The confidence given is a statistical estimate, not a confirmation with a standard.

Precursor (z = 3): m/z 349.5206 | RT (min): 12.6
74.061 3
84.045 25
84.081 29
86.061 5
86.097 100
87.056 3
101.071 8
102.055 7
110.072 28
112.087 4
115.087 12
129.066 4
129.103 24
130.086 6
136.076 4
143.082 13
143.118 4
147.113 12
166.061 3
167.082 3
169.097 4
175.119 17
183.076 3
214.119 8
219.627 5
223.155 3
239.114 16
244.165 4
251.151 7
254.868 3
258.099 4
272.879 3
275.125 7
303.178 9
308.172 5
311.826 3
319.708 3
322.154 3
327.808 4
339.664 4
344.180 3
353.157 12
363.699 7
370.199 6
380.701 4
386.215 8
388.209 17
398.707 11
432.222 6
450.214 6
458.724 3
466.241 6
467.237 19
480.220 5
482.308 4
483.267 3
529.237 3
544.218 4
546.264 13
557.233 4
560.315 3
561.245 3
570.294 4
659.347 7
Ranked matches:
  LHHINEQR, probability 0.99
Modified residues: none
Formula: C44H71N17O13
Theoretical neutral mass: 1045.5417 Da
Mass error: -1.7 ppm
Share of listed intensity explained: 54%
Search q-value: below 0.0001
Protein match: Golgin-245 (Golgin245, Q9W1R3)
Measured neutral mass: 1045.540 Da
Interpreted peaks:
74.061 3 ?
84.045 25 Imm-E-H2O
84.081 29 ?
86.061 5 ?
86.097 100 Imm-L/I
87.056 3 Imm-N
101.071 8 Imm-Q
102.055 7 Imm-E
110.072 28 Imm-H
112.087 4 Imm-R-NH3
115.087 12 ?
129.066 4 ?
129.103 24 ?
130.086 6 ?
136.076 4 ?
143.082 13 ?
143.118 4 ?
147.113 12 ?
166.061 3 ?
167.082 3 ?
169.097 4 ?
175.119 17 y1
183.076 3 ?
214.119 8 ?
219.627 5 ?
223.155 3 a2
239.114 16 ?
244.165 4 ?
251.151 7 b2
254.868 3 ?
258.099 4 ?
272.879 3 ?
275.125 7 int HH
303.178 9 y2
308.172 5 b5^2
311.826 3 y7^3
319.708 3 ?
322.154 3 ?
327.808 4 ?
339.664 4 ?
344.180 3 ?
353.157 12 ?
363.699 7 ?
370.199 6 b3-H2O
380.701 4 ?
386.215 8 ?
388.209 17 b3
398.707 11 y6^2
432.222 6 y3
450.214 6 ?
458.724 3 y7-NH3^2
466.241 6 ?
467.237 19 y7^2
480.220 5 ?
482.308 4 ?
483.267 3 ?
529.237 3 y4-NH3
544.218 4 ?
546.264 13 y4
557.233 4 ?
560.315 3 ?
561.245 3 ?
570.294 4 ?
659.347 7 y5

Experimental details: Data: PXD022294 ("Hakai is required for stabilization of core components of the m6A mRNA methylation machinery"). The sample derives from Drosophila melanogaster. The study asks how the E3 ubiquitin ligase Hakai contributes to the m6A mRNA methyltransferase complex in Drosophila S2R+ cells. Proteome analyses compared Hakai-depleted cells with lacZ dsRNA control cells using SILAC forward and reverse label swaps, and label-free proteomes were acquired for control knockdowns. Sample conditions: strain: S2R+; material: cells; genotype: control knockdown (lacZ dsRNA). Digestion enzyme: trypsin. Spectra were recorded on Q Exactive Plus using HCD fragmentation.